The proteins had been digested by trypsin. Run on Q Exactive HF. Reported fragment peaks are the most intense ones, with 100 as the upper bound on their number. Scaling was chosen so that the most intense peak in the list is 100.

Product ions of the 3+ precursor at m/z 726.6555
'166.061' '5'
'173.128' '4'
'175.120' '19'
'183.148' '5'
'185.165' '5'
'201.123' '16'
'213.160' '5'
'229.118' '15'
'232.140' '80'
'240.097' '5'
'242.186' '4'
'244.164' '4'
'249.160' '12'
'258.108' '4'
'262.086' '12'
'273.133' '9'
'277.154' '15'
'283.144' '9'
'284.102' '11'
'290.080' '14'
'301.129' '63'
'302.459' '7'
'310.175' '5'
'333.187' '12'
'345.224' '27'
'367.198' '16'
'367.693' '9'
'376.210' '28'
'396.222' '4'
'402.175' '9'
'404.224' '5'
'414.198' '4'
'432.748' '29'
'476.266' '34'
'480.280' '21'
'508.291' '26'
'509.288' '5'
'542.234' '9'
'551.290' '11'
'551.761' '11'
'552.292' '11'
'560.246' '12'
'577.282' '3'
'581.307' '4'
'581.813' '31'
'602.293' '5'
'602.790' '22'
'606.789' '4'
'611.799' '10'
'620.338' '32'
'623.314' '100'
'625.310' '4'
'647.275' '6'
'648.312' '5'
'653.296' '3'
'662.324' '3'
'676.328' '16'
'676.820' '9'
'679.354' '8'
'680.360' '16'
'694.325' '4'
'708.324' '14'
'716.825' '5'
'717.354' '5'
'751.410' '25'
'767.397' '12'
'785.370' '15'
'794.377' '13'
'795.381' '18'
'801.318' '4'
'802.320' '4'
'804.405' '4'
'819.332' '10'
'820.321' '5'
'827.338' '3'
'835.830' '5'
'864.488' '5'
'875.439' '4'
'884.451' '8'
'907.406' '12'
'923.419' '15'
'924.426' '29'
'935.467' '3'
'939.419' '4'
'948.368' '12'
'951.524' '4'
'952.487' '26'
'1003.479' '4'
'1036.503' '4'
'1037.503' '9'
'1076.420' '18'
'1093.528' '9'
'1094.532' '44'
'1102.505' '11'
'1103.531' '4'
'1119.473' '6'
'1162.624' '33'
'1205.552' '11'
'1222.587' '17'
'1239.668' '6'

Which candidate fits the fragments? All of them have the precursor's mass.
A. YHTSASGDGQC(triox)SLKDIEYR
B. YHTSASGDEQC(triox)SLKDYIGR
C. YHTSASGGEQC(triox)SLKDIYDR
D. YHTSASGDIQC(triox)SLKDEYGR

(B)
How many b and y ions does each candidate match? 7 for A, 22 for B, 6 for C and 8 for D.

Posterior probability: 0.90
Identified fragments: 173.128: internal SL-CO, 175.120: y1, 201.123: internal SL, 232.140: y2, 240.097: internal EQ-H2O, 242.186: internal LK, 249.160: internal YI-CO, 258.108: internal EQ, 273.133: a2, 277.154: internal YI, 301.129: b2, 345.224: y3, 367.198: y6-H2O(2+), 367.693: y6-NH3(2+), 376.210: y6(2+), 402.175: b3, 432.748: y7(2+), 476.266: y8(2+), 508.291: y4, 542.234: b5-H2O, 551.761: y9(2+), 560.246: b5, 606.789: y10-H2O(2+), 623.314: y5, 647.275: b6, 751.410: y6, 801.318: b8-H2O, 819.332: b8, 835.830: b15(2+), 864.488: y7, 939.419: y17(2+), 948.368: b9, 951.524: y8, 1076.420: b10, 1102.505: y9